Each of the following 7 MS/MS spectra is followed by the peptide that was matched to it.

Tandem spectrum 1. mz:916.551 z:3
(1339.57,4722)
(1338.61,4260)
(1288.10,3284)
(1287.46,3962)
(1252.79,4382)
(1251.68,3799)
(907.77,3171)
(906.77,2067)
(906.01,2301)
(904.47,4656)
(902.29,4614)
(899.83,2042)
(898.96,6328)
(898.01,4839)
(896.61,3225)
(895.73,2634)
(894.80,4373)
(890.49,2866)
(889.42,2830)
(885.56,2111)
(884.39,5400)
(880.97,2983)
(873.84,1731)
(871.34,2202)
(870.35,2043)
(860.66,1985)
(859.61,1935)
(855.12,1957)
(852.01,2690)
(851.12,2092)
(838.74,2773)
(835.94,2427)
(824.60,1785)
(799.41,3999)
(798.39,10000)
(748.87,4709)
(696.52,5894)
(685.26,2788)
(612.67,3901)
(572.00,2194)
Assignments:
m/z 1251.68: y12
m/z 1338.61: y13 +S
m/z 572.00: b3 +(+304.21)-APV
m/z 685.26: b4 +I
m/z 798.39: b5 +I
m/z 748.87: b12²⁺
m/z 890.49: b15²⁺ +PNA
m/z 1287.46: b23²⁺
m/z 880.97: b15-H2O²⁺
m/z 870.35: y8 or y17²⁺
m/z 799.41: b5 13C
Candidates: {"(+304.21)-APVIIIPQSSVSPNAVIADLGLIR": "90%"}
Cleavages seen: 7 of 23
Protein's organism: Homo sapiens
Precursor neutral mass: 2746.631 Da

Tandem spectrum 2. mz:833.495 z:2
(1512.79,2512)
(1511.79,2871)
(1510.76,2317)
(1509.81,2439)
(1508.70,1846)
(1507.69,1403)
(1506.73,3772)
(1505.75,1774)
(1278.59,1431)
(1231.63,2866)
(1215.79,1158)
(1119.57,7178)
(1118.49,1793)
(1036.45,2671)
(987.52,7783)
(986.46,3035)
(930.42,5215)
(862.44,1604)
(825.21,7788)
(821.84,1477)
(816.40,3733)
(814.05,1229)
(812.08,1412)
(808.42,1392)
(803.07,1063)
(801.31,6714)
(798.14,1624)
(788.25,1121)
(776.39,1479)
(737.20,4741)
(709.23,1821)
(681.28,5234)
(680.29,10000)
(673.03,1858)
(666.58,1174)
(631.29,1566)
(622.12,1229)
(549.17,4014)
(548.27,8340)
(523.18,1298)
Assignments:
m/z 548.27: y2 +PK(+304.21)
m/z 986.46: y6
m/z 680.29: b3 +(+304.21)-FLD
m/z 1118.49: b7
m/z 1215.79: b8 +P
m/z 987.52: b6-H2O
m/z 825.21: precursor-NH3²⁺
m/z 549.17: y2 13C
m/z 681.28: b3 13C
Candidates: {"(+304.21)-FLDPNNIPK(+304.21)": "85%"}
Cleavages seen: 3 of 8
Protein's organism: Homo sapiens
Precursor neutral mass: 1664.975 Da

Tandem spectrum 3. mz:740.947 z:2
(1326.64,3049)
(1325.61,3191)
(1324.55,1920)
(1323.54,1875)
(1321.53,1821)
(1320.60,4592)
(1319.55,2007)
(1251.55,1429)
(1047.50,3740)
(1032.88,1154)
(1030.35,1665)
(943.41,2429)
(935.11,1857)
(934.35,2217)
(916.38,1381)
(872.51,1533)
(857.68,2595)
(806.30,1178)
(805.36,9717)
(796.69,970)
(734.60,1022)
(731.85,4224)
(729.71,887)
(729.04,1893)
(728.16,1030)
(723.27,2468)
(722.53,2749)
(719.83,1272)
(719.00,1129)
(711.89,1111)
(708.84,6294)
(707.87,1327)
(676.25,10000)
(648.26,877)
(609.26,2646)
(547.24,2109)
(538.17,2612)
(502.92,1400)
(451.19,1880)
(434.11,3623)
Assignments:
m/z 451.19: y1 +K(+304.21)
m/z 538.17: y2 +S
m/z 609.26: y3 +A
m/z 805.36: y5 +PV
m/z 934.35: y6 +E
m/z 1047.50: y7 +I
m/z 434.11: b1 +(+304.21)-E
m/z 547.24: b2 +I
m/z 676.25: b3 +E
m/z 872.51: b5 +PV
m/z 943.41: b6 +A
m/z 1030.35: b7 +S
m/z 916.38: y6-H2O
m/z 648.26: a3
m/z 731.85: precursor-H2O²⁺
m/z 806.30: y5 13C
Candidates: {"(+304.21)-EIEPVASK(+304.21)": "99%"}
Cleavages seen: 6 of 7
Protein's organism: Homo sapiens
Precursor neutral mass: 1479.879 Da

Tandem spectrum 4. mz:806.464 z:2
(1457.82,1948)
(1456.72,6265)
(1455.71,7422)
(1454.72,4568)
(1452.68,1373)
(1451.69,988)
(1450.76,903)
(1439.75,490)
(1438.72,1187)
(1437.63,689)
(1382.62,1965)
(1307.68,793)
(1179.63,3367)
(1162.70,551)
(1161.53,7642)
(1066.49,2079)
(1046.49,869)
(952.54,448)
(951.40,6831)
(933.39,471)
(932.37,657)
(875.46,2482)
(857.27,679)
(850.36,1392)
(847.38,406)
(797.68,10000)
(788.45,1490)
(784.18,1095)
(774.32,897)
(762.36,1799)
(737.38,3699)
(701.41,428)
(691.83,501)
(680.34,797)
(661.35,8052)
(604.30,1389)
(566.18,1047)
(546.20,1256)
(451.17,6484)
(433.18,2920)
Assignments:
m/z 451.17: y1 +K(+304.21)
m/z 566.18: y2 +D
m/z 680.34: y3 +N
m/z 737.38: y4 +G
m/z 850.36: y5 +L
m/z 951.40: y6 +T
m/z 1066.49: y7 +D
m/z 1179.63: y8 +L
m/z 433.18: b1 +(+304.21)-Q
m/z 546.20: b2 +L
m/z 661.35: b3 +D
m/z 762.36: b4 +T
m/z 875.46: b5 +L
m/z 932.37: b6 +G
m/z 1046.49: b7 +N
m/z 1161.53: b8 +D
m/z 847.38: a5
m/z 797.68: precursor-H2O²⁺
m/z 952.54: y6 13C
m/z 1162.70: b8 13C
Candidates: {"(+304.21)-QLDTLGNDK(+304.21)": "99%"}
Cleavages seen: 8 of 8
Protein's organism: Homo sapiens
Precursor neutral mass: 1610.913 Da

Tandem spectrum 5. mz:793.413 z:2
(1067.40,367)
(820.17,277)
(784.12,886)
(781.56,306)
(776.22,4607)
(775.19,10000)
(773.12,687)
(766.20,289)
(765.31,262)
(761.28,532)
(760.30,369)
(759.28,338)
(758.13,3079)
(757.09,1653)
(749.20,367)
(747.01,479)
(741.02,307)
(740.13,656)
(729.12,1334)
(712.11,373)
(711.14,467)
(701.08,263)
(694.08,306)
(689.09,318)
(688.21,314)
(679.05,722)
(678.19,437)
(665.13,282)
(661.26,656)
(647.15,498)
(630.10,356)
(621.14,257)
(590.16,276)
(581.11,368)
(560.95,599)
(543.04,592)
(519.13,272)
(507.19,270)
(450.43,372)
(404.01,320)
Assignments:
m/z 1067.40: y7
m/z 784.12: precursor-H2O²⁺
Candidates: {"(+304.21)-VDGEDEEGK(+304.21)": "90%"}
Cleavages seen: 1 of 8
Protein's organism: Homo sapiens
Precursor neutral mass: 1584.811 Da

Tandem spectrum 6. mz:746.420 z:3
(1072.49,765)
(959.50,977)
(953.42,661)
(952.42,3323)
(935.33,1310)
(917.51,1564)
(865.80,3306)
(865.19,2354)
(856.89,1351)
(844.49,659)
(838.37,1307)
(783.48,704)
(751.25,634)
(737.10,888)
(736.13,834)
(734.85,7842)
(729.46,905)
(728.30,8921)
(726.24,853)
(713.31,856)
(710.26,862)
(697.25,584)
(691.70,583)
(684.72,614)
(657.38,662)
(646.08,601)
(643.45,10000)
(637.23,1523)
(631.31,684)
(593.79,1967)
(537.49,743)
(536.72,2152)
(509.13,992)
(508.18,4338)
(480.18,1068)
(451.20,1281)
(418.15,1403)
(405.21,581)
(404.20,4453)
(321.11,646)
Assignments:
m/z 451.20: y1 +K(+304.21)
m/z 508.18: y2 +G
m/z 637.23: y3 +E
m/z 751.25: y4 +N
m/z 838.37: y5 +S
m/z 952.42: y6 +N
m/z 697.25: y10²⁺
m/z 917.51: y14²⁺
m/z 404.20: b1 +(+304.21)-V
m/z 844.49: b5
m/z 959.50: b6 +D
m/z 480.18: b6²⁺
m/z 1072.49: b7 +L
m/z 536.72: b7²⁺
m/z 593.79: b8²⁺ +N
m/z 643.45: b9²⁺ +V
m/z 865.80: b13²⁺
m/z 935.33: y6-NH3
m/z 734.85: b11-H2O²⁺
m/z 856.89: b13-H2O²⁺ or b13-NH3²⁺
m/z 405.21: b1 13C
m/z 509.13: y2 13C
m/z 953.42: y6 13C
Candidates: {"(+304.21)-VPPFVDLNVNSNEGK(+304.21)": "99%"}
Cleavages seen: 11 of 14
Protein's organism: Homo sapiens
Precursor neutral mass: 2236.238 Da

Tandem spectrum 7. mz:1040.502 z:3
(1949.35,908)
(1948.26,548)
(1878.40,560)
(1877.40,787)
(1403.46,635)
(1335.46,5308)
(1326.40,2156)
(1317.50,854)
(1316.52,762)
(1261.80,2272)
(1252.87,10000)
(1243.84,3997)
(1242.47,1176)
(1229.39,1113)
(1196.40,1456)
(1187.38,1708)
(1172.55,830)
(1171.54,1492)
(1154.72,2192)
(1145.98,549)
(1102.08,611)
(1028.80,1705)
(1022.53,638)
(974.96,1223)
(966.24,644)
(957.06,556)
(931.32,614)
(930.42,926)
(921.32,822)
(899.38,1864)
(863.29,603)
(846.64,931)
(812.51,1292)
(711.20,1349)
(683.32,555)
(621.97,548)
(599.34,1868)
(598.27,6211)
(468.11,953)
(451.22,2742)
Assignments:
m/z 451.22: y1 +K(+304.21)
m/z 598.27: y2 +F
m/z 711.20: y3 +L
m/z 812.51: y4 +T
m/z 899.38: y5 +S
m/z 1171.54: y8 +GSQ
m/z 1242.47: y9 +A
m/z 621.97: y9²⁺
m/z 468.11: b1 +(+304.21)-Y
m/z 683.32: b3 +SQ
m/z 1229.39: b9
m/z 1316.52: b10 +S
m/z 1403.46: b11 +S
m/z 846.64: b15²⁺
m/z 974.96: b18²⁺ +SVA
m/z 1154.72: b22²⁺
m/z 1261.80: b24²⁺ +TL
m/z 1335.46: b25²⁺ +F
m/z 1317.50: y25-H2O²⁺
m/z 930.42: b17-H2O²⁺
m/z 1102.08: b21-H2O²⁺
m/z 1252.87: b24-H2O²⁺
m/z 1196.40: b23-H2O²⁺ or b23-NH3²⁺
m/z 599.34: y2 13C
m/z 1172.55: y8 13C
Candidates: {"(+304.21)-YSQGDDDGSSSSGGSSVAGSQSTLFK(+304.21)": "90%"}
Cleavages seen: 13 of 25
Protein's organism: Homo sapiens
Precursor neutral mass: 3118.484 Da

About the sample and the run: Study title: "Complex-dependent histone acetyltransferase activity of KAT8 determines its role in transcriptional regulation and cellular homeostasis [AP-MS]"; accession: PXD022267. The biological source of the sample is Homo sapiens. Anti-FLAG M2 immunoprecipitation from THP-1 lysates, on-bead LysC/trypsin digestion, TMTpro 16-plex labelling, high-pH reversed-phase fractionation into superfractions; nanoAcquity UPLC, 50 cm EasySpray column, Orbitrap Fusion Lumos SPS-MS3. Recorded for this sample: strain: THP-1; material: cells, anti-FLAG immunoprecipitate; treatment: anti-FLAG pull-down; mixed bait: parental, FLAG-KANSL2, FLAG-KANSL3, FLAG-KAT8. Digestion was done with trypsin. Fragmentation: CID; instrument: Orbitrap Fusion Lumos. Low-resolution MS/MS; allow 0.5 m/z on fragment masses.